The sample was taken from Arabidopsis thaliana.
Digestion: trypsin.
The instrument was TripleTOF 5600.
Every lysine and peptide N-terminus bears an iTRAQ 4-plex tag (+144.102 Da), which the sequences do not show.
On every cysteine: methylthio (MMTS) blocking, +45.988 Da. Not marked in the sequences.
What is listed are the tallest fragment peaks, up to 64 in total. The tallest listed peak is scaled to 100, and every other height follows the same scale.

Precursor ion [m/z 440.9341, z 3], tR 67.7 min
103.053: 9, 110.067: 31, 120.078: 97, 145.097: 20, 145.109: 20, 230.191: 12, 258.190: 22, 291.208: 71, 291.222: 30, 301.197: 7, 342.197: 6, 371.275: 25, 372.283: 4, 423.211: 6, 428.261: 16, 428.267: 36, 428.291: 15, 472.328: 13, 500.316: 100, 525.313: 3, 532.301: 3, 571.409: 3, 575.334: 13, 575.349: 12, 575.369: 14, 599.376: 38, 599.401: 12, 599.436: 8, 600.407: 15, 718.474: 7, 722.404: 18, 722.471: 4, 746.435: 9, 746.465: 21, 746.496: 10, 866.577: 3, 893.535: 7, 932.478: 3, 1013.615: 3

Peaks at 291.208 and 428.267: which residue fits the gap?
A difference of 137.059 is observed; it matches histidine (H), residue mass 137.059.

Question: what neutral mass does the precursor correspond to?
1319.780 Da; that is (m/z − 1.00728) times 3.

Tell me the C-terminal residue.
Lysine (K)

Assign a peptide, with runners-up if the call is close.
LLEVFFHK
How sure: 99%

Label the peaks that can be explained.
120.078 -> immonium F; 145.109 -> intact tag; 258.190 -> b1; 291.208 -> y1; 342.197 -> internal LEV; 371.275 -> b2; 428.267 -> y2; 472.328 -> a3; 500.316 -> b3; 532.301 -> y7++; 575.349 -> y3; 599.376 -> b4; 722.404 -> y4; 746.465 -> b5; 893.535 -> b6

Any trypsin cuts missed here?
Count: 0.

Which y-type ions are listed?
y1, y2, y3, y4 and y7.

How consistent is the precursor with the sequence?
m/z (calc) = 440.9355; error = -3.1 ppm.